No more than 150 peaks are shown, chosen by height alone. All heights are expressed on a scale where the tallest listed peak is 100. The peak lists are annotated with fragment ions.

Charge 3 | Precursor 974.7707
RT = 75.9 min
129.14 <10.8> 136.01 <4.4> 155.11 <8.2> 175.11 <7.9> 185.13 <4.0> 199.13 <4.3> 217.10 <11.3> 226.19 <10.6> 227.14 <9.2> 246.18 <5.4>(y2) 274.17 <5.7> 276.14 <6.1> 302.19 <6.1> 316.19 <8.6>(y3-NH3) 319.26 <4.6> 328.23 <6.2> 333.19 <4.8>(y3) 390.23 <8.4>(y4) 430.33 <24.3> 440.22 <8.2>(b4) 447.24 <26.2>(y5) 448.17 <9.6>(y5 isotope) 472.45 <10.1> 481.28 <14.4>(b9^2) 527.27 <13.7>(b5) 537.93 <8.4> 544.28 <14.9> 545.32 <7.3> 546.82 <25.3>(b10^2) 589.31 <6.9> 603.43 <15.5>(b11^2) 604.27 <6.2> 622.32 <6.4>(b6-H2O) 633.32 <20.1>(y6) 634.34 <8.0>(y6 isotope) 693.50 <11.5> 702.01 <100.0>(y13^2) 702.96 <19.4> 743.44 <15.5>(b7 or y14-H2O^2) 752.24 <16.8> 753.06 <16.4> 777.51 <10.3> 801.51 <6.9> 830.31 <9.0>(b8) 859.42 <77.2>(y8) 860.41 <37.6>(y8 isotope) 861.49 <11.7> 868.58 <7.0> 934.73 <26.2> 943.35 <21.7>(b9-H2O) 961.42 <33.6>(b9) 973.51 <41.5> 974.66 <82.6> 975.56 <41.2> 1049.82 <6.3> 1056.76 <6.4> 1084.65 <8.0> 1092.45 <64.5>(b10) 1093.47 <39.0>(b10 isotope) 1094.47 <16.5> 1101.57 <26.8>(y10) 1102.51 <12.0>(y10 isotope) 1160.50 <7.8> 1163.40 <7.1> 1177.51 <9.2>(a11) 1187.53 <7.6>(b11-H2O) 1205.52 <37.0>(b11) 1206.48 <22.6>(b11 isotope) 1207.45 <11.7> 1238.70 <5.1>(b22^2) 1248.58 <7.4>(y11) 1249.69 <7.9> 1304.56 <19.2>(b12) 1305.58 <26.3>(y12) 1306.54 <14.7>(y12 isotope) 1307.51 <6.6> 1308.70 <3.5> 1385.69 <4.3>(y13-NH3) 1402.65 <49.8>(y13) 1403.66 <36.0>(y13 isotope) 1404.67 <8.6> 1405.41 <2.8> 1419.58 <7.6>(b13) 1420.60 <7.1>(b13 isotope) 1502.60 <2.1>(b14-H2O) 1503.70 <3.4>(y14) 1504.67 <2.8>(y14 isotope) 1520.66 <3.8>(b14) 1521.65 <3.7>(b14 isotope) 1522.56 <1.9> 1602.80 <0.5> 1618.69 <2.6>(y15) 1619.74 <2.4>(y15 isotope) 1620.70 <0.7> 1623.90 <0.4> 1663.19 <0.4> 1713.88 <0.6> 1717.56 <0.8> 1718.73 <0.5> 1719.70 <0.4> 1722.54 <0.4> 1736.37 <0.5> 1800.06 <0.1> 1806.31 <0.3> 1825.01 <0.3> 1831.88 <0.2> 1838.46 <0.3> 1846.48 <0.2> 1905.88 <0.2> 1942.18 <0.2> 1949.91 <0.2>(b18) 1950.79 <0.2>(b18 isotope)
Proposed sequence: SSQHSLCSMMIVDTPGFQNPEWGGSAR 0.99
Elemental formula: C123H188N36O41S3 | Calculated monoisotopic mass: 2921.2895 Da | Error: +0.3 ppm | Cleavages seen: 19 of 26 | Protein match: Unconventional myosin-XVIIIa (Myo18a, Q9JMH9) | Protein positions: 775-801 | Taxon: Mus musculus | Residues whose order the peaks leave open: S1-H4, L6-S8, P20-E21, A26-R27

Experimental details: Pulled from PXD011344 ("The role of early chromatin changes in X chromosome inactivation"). The sample material stems from Mus musculus. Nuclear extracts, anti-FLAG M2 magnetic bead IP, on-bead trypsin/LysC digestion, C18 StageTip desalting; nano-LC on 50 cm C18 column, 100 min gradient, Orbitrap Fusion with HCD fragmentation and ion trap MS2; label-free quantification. Conditions of this sample: strain: TX1072 female embryonic stem cell line or derived clone; material: embryonic stem cell nuclear extract; extract: anti-FLAG immunoprecipitation, on-bead digest. The enzyme used for digestion was trypsin. Setup: Orbitrap Fusion, HCD. Fragments were measured at unit resolution, so match them within 0.5 m/z.